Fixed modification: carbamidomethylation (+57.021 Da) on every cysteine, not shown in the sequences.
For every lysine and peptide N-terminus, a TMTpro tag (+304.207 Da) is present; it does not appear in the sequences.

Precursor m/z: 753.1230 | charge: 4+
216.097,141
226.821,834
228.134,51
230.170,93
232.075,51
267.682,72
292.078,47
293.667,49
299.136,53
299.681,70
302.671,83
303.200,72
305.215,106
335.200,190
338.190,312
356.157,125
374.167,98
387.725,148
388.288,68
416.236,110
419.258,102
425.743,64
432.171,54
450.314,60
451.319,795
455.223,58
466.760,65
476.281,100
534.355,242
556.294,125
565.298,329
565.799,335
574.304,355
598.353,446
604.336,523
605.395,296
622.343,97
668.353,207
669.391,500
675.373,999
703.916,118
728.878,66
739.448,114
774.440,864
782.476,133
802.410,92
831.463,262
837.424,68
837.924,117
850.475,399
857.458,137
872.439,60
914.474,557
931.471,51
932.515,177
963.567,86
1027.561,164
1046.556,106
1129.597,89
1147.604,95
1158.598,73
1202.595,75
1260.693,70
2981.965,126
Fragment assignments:
| m/z | ion |
|---|---|
| 451.319 | y1 |
| 598.353 | y2 |
| 299.681 | y2^2+ |
| 669.391 | y3 |
| 335.200 | y3^2+ |
| 857.458 | y5 |
| 914.474 | y6 |
| 1027.561 | y7 |
| 1158.598 | y8 |
| 419.258 | b1 |
| 476.281 | b2 |
| 604.336 | b3 |
| 675.373 | b4 |
| 774.440 | b5 |
| 831.463 | b6 |
| 932.515 | b7 |
| 1046.556 | b8 |
| 1147.604 | b9 |
| 1260.693 | b10 |
| 534.355 | y2-CH4SO |
| 267.682 | y2-CH4SO^2+ |
| 605.395 | y3-CH4SO |
| 303.200 | y3-CH4SO^2+ |
| 850.475 | y6-CH4SO |
| 963.567 | y7-CH4SO |
| 1129.597 | b9-H2O |
| 216.097 | int(TN) |
| 228.134 | int(AVG) |
| 232.075 | int(AC) |
| 292.078 | int(CM) |
| 374.167 | int(GTNT) |
| 305.215 | whole tag |
First choice: NGQAVGTNTIGSSEACMLGGMAM[Oxidation]K
Probability correct: 99%
Other candidates: none in contention
Chemical formula: C110[13C]14H211N31[15N]4O42S4
Calculated monoisotopic mass: 3008.4685 Da
Error: -1.9 ppm
Share of listed intensity explained: 63%
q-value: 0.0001
Observed mass: 3008.463 Da

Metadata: The digestion used trypsin. Acquisition instrument: Orbitrap Fusion Lumos.